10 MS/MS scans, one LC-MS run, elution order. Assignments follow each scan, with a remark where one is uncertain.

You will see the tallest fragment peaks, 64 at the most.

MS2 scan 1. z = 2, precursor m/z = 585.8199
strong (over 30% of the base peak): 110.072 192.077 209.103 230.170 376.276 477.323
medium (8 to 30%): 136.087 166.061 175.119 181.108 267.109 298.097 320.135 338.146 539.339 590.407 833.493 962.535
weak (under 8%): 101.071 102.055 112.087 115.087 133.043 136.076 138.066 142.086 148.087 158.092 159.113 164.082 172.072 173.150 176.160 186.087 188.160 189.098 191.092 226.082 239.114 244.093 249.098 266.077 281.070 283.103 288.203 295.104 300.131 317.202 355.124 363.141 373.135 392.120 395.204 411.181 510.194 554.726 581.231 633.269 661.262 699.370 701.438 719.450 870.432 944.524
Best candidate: AHENEITK[TMT6plex]
Chance of being right: 0.99
Other contenders: n/a
PTMs: a TMT 6/10/11-plex tag on K8 | Matched intensity: 65% | Neutral mass: 1169.625 Da
Assignments:
  376.276 y1
  477.323 y2
  590.407 y3
  719.450 y4
  833.493 y5
  962.535 y6
  209.103 b2
  338.146 b3
  581.231 b5
  701.438 y4-H2O
  944.524 y6-H2O
  191.092 b2-H2O
  320.135 b3-H2O
  181.108 a2
  226.082 int(EN-H2O)
  239.114 int(HE-CO)
  244.093 int(EN)
  249.098 int(HE-H2O)
  267.109 int(HE)
  355.124 int(ENE-H2O)
  373.135 int(ENE)
  510.194 int(HENE)
  102.055 immonium E
  110.072 immonium H
  230.170 tag ion

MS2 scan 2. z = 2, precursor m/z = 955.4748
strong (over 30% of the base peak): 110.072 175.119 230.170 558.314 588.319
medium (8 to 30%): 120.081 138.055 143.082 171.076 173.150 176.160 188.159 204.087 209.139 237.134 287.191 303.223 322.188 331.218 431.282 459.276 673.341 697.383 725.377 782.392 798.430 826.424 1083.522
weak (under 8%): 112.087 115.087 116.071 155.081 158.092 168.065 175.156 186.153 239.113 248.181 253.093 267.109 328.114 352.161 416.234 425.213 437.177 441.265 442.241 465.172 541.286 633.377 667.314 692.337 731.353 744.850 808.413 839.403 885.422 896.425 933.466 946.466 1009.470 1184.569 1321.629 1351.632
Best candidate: [TMT6plex]-TQEHTPTPDDHVFR selected as M+1
Chance of being right: 0.99
Other contenders: n/a
PTMs: a TMT 6/10/11-plex tag on the N-terminus | Matched intensity: 73% | Neutral mass: 1908.935 Da (M+1 peak)
Assignments:
  175.119 y1
  322.188 y2
  558.314 y4
  673.341 y5
  885.422 y7
  1083.522 y9
  1184.569 y10
  1321.629 y11
  331.218 b1
  459.276 b2
  588.319 b3
  725.377 b4
  826.424 b5
  1351.632 b10
  744.850 b11++
  158.092 y1-NH3
  541.286 y4-NH3
  441.265 b2-H2O
  808.413 b5-H2O
  667.314 b10-H2O++
  303.223 a1
  431.282 a2
  697.383 a4
  798.430 a5
  946.466 precursor-NH3++
  209.139 int(HV-CO)
  237.134 int(HV)
  239.113 int(HT)
  253.093 int(DH)
  267.109 int(EH)
  328.114 int(PDD)
  352.161 int(DHV)
  465.172 int(PDDH)
  110.072 immonium H
  112.087 immonium R-NH3
  120.081 immonium F
  230.170 tag ion

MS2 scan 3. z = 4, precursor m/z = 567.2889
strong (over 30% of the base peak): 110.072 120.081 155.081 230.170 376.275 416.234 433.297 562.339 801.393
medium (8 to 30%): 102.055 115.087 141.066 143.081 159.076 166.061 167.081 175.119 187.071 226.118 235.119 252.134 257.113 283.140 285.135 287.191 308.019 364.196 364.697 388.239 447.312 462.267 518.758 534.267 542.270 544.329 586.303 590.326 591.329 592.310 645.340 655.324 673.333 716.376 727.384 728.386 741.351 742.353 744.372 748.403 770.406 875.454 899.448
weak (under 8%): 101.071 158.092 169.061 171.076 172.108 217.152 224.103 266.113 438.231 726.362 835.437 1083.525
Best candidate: [TMT6plex]-GEP[Oxidation]GSAGPQGPPGPSGEEGK[TMT6plex]
Chance of being right: 0.75
Other contenders: n/a
Neutral mass: 2265.126 Da
Assignments:
  376.275 y1
  433.297 y2
  217.152 y2++
  562.339 y3
  748.403 y5
  835.437 y6
  592.310 y10++
  287.191 b1
  416.234 b2
  586.303 b4
  673.333 b5
  744.372 b6
  801.393 b7
  1083.525 b10
  544.329 y3-H2O
  655.324 b5-H2O
  726.362 b6-H2O
  388.239 a2
  645.340 a5
  716.376 a6
  226.118 int(AGP)
  252.134 int(GPP)
  283.140 int(GPQ)
  534.267 int(PQGPPG)
  101.071 immonium Q
  102.055 immonium E
  230.170 tag ion

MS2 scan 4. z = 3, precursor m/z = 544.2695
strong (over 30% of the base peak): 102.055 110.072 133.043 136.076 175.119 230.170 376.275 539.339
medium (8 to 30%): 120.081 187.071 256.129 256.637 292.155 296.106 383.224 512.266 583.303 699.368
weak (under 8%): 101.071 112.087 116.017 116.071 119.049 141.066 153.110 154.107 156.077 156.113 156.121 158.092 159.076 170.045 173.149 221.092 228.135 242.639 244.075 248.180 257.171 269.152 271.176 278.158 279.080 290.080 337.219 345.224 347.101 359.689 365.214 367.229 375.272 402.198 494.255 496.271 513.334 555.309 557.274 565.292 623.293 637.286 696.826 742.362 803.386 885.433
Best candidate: [TMT6plex]-H[Oxidation]EAYGEC[Carbamidomethyl]YK[TMT6plex]
Chance of being right: 0.75
Other contenders: n/a
Neutral mass: 1629.787 Da
Assignments:
  376.275 y1
  539.339 y2
  699.368 y3
  885.433 y5
  383.224 b1
  512.266 b2
  256.637 b2++
  583.303 b3
  292.155 b3++
  803.386 b5
  402.198 b5++
  494.255 b2-H2O
  565.292 b3-H2O
  555.309 a3
  159.076 int(GE-CO)
  187.071 int(GE)
  221.092 int(YG)
  290.080 int(EC[Carbamidomethyl])
  347.101 int(GEC[Carbamidomethyl])
  102.055 immonium E
  110.072 immonium H
  133.043 immonium C(cam)
  136.076 immonium Y
  230.170 tag ion

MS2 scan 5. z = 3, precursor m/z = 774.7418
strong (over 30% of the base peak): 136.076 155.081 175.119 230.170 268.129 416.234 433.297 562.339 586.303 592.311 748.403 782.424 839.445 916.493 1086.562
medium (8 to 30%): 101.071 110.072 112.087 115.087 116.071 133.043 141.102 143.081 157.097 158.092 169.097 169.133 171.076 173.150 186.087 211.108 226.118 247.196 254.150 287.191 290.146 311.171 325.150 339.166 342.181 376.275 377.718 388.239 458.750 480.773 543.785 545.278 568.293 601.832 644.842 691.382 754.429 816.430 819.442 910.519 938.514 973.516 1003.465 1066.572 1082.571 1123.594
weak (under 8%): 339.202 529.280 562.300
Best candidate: [TMT6plex]-GEP[Oxidation]GPVGVQGP[Oxidation]P[Oxidation]GPAGEEGK[TMT6plex]
Chance of being right: 0.40
Other contenders: n/a
Neutral mass: 2321.204 Da
Assignments:
  376.275 y1
  433.297 y2
  562.339 y3
  691.382 y4
  748.403 y5
  819.442 y6
  916.493 y7
  458.750 y7++
  973.516 y8
  1086.562 y9
  543.785 y9++
  287.191 b1
  416.234 b2
  529.280 b3
  586.303 b4
  782.424 b6
  839.445 b7
  938.514 b8
  1066.572 b9
  1123.594 b10
  568.293 b4-H2O
  388.239 a2
  754.429 a6
  910.519 a8
  141.102 int(PA-CO)
  143.081 int(P[Oxidation]G-CO)
  155.081 int(GP)
  157.097 int(VG)
  158.092 int(QG-CO)
  169.097 int(PA)
  171.076 int(P[Oxidation]G)
  186.087 int(QG)
  226.118 int(GPA)
  254.150 int(GPV)
  268.129 int(P[Oxidation]GP)
  311.171 int(GPVG)
  339.166 int(P[Oxidation]GPA)
  101.071 immonium Q
  230.170 tag ion

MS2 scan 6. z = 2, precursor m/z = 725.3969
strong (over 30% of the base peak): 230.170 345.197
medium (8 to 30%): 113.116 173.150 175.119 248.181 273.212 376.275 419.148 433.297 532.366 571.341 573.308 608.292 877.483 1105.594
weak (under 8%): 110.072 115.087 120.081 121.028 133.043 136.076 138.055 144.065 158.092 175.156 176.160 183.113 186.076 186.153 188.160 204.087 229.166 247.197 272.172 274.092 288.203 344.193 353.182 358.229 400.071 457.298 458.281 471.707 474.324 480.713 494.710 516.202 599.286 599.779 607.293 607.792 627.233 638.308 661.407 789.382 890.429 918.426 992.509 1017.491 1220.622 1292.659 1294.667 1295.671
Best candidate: [TMT6plex]-N[Deamidated]IDSEEVGK[TMT6plex]
Chance of being right: 0.99
Other contenders: n/a
PTMs: a TMT 6/10/11-plex tag on the N-terminus, deamidation on N1 and a TMT 6/10/11-plex tag on K9 | Matched intensity: 52% | Neutral mass: 1448.779 Da
Assignments:
  376.275 y1
  433.297 y2
  532.366 y3
  661.407 y4
  877.483 y6
  992.509 y7
  1105.594 y8
  345.197 b1
  458.281 b2
  573.308 b3
  789.382 b5
  918.426 b6
  1017.491 b7
  890.429 a6
  230.170 tag ion

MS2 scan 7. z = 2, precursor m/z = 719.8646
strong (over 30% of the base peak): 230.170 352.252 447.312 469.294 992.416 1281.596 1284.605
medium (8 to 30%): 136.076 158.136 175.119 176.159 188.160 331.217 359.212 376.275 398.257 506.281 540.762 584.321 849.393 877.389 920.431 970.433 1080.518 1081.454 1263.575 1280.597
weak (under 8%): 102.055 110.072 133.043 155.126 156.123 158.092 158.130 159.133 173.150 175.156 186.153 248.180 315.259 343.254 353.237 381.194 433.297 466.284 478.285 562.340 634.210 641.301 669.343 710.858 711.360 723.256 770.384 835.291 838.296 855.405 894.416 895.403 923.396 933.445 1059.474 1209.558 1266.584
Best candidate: [TMT6plex]-EFYGEDAK[TMT6plex] and a sodium ion in place of a proton (+21.982 Da), position not fixed by the fragments
Chance of being right: 0.90
Other contenders: n/a
Neutral mass: 1437.715 Da
Assignments:
  376.275 y1
  447.312 y2
  584.321 y3
  770.384 y5
  933.445 y6
  1080.518 y7
  540.762 y7++
  359.212 b1
  506.281 b2
  669.343 b3
  855.405 b5
  992.416 b6
  331.217 a1
  478.285 a2
  710.858 precursor-H2O++
  102.055 immonium E
  136.076 immonium Y
  230.170 tag ion
  711.360 precursor-H2O++ isotope

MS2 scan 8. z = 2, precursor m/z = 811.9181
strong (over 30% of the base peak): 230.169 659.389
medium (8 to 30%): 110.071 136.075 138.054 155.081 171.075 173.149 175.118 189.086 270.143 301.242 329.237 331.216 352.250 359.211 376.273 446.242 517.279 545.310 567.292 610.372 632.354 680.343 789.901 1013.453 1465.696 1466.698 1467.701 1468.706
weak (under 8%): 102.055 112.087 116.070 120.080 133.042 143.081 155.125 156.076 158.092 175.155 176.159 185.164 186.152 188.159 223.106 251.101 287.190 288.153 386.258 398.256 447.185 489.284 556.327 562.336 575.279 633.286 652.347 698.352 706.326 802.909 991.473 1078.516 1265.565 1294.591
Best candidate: [TMT6plex]-VTDETTDSFK[TMT6plex], carrying a sodium ion in place of a proton (+21.982 Da) at an undetermined site
Chance of being right: 0.40
Other contenders: n/a
Neutral mass: 1621.822 Da
Assignments:
  376.273 y1
  610.372 y3
  1078.516 y7
  1294.591 y9
  329.237 b1
  545.310 b3
  1013.453 b7
  301.242 a1
  802.909 precursor-H2O++
  102.055 immonium E
  120.080 immonium F
  230.169 tag ion

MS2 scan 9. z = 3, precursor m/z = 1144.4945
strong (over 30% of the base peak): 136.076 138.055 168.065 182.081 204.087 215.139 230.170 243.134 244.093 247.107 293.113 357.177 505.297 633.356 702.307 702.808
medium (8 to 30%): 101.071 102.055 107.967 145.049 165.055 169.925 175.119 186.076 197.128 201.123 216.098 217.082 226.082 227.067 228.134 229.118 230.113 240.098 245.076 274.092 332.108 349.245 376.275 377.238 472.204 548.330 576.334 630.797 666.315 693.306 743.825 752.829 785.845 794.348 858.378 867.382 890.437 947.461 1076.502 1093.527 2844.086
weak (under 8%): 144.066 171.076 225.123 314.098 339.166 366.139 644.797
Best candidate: [TMT6plex]-FQAGPC[Carbamidomethyl]GEM[Oxidation]EDTTQQSSGYSEDLNEIEY selected as M+1
Chance of being right: 0.80
Other contenders: n/a
Neutral mass: 3430.462 Da (M+1 peak)
Assignments:
  182.081 y1
  377.238 b1
  505.297 b2
  576.334 b3
  633.356 b4
  890.437 b6
  947.461 b7
  1076.502 b8
  293.113 y2-H2O
  349.245 a1
  314.098 int(SED-H2O)
  332.108 int(SED)
  339.166 int(LNE-H2O)
  357.177 int(LNE)
  472.204 int(EDLN)
  101.071 immonium Q
  102.055 immonium E
  136.076 immonium Y
  230.170 tag ion

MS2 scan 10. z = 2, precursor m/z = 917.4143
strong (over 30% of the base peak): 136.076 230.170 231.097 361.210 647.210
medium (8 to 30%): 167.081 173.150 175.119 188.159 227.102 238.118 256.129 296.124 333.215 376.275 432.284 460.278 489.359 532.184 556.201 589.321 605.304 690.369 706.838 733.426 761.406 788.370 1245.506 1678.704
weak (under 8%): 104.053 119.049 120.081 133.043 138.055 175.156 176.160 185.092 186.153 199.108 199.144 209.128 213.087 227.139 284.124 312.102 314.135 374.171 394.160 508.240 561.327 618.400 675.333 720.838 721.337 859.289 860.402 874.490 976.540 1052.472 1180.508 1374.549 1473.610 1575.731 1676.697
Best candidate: no reliable match
Neutral mass: 1832.814 Da

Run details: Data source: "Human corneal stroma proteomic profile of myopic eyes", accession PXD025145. The origin of the sample is Homo sapiens. Lenticule stroma pooled, SDT lysis, FASP trypsin digestion, TMT labelling (6 channels), high-pH reversed-phase fractionation; nano-LC C18, Q Exactive positive mode, data-dependent top-10 HCD. Digestion: trypsin. Instrument = Q Exactive; fragmentation = HCD.